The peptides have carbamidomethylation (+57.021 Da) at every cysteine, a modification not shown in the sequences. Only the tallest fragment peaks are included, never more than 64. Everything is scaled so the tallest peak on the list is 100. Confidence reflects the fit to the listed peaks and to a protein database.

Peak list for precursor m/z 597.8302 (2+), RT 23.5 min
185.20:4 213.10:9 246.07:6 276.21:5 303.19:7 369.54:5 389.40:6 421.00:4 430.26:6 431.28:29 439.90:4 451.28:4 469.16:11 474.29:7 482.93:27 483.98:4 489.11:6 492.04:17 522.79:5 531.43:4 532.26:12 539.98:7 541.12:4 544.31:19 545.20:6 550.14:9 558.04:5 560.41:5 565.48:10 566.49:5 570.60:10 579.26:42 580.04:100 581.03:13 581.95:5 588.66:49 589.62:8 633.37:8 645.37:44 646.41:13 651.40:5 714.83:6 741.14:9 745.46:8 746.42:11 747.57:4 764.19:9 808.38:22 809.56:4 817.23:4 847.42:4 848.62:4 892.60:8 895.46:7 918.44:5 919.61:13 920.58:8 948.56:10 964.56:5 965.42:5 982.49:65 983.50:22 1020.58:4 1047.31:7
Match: IVSSYTLQQR
Reliability: very high, 99%
Mods: none; Formula: C52H87N15O17; Monoisotopic mass: 1193.6404 Da; Matched intensity: 53%; Backbone bonds with an ion: 8 of 9; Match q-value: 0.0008; Measured neutral mass: 1193.646 Da; Residues the ladder does not order: I1-V2
Interpreted peaks: y(2)+ = 303.19, y(3)+ = 431.28, y(4)+ = 544.31, y(5)+ = 645.37, y(6)+ = 808.38, y(7)+ = 895.46, y(8)+ = 982.49, y(8)++ = 492.04, b(2)+ = 213.10, b(5)+ = 550.14, b(6)+ = 651.40, b(7)+ = 764.19, b(8)+ = 892.60, b(9)+ = 1020.58, y(8)-H2O+ = 964.56, y(8)-H2O++ = 482.93, b(5)-H2O+ = 532.26, b(6)-H2O+ = 633.37, b(7)-H2O+ = 746.42, a(2)+ = 185.20, prec-H2O++ = 588.66, y(4)+ M+1 = 545.20, y(5)+ M+1 = 646.41, b(7)-H2O+ M+1 = 747.57, y(6)+ M+1 = 809.56, y(8)+ M+1 = 983.50

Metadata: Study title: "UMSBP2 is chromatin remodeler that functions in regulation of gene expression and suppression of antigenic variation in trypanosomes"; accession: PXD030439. The material is from Trypanosoma brucei. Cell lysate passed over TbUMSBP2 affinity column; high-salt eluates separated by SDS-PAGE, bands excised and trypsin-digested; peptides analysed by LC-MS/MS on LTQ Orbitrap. The sample: material: cell lysate; treatment: affinity pull-down with TbUMSBP2 bait; extract: high-salt eluate, SDS-PAGE gel band, tryptic digest. Digestion was done with trypsin. Tandem mass spectra were obtained on LTQ Orbitrap by means of CID fragmentation. The fragment scans are low resolution (about ±0.5 m/z).